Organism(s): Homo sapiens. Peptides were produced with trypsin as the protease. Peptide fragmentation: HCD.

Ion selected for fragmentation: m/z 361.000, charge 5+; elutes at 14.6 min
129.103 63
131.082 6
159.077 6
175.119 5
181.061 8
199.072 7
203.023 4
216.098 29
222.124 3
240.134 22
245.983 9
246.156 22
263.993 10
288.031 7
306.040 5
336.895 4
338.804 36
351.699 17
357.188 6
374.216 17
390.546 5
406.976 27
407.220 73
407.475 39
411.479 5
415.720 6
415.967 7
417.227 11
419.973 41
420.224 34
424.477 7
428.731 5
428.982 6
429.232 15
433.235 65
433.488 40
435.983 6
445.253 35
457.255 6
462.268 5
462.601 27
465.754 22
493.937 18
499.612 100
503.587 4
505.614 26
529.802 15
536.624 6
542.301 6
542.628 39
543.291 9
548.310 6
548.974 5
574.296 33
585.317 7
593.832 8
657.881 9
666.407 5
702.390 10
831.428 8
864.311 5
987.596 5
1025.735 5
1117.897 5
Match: ASQEAKQKVEKEAQAR [0.90]
Theoretical neutral mass: 1799.9490 Da
Intensity explained: 25%
Protein match: Plasmalemma vesicle-associated protein (PLVAP, Q9BX97)
Position in protein: 317-332
Taxon: Homo sapiens
Observed mass: 1799.964 Da
Order taken from the database: A1-S2
Interpreted peaks: a2 (131.08) | b2 (159.08) | y1 (175.12) | y2 (246.16) | y6(2+) (351.70) | y3-NH3 (357.19) | y3 (374.22) | y4 (445.25) | y12(3+) (462.60) | y8(2+) (465.75) | y13(3+) (505.61) | y9(2+) (529.80) | y5 (574.30) | y10-NH3(2+) (585.32) | y10(2+) (593.83) | y11(2+) (657.88) | y6 (702.39) | y7 (831.43)